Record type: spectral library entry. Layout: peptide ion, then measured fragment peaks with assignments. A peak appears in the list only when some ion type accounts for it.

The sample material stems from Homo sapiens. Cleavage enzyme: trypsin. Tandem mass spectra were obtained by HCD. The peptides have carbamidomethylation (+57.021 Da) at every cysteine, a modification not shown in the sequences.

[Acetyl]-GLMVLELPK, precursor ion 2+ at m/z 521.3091
129.103,6.3 [y1-H2O]
130.087,2.7 [y1-NH3]
147.114,10.5 [y1]
185.130,5.4 [a2]
203.123,18.4 [MV-CO internal]
213.125,46.3 [b2]
217.138,6.9 [LM-CO internal]
226.157,12.5 [y2-H2O]
231.118,9.8 [MV internal]
243.136,8.8 [LE internal]
244.167,100.0 [y2]
245.133,4.0 [LM internal]
316.171,11.2 [a3]
342.205,19.6 [VLE internal]
344.167,51.7 [b3]
344.203,3.3 [LMV internal]
356.222,4.9 [LEL internal]
357.253,28.1 [y3]
415.247,2.9 [y7^2+]
443.236,20.6 [b4]
455.289,5.0 [VLEL internal]
468.286,1.6 [y4-H2O]
473.247,10.8 [MVLE internal]
486.296,18.9 [y4]
512.305,3.3 [precursor-H2O^2+]
556.321,6.7 [b5]
599.381,80.6 [y5]
698.450,93.4 [y6]
829.492,32.5 [y7]
ID confidence: 0.99